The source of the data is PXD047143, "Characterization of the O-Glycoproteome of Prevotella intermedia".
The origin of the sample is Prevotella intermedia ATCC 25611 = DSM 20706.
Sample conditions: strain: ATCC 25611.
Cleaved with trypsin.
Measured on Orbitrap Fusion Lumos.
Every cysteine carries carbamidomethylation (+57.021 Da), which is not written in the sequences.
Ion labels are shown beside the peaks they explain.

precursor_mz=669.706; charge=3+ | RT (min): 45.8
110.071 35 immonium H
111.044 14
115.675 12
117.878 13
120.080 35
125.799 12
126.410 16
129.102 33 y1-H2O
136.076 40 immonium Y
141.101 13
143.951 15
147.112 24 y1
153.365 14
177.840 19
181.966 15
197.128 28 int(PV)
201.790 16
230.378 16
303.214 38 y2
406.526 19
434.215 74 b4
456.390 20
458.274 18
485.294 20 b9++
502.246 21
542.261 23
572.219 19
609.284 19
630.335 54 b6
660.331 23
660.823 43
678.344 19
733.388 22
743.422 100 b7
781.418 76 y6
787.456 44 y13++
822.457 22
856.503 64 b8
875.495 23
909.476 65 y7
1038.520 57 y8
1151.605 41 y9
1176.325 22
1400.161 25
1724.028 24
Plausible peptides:
- [+26.0157]-VGHNPVLLLEQLSYDRK, probability 70%
- something else, probability 30%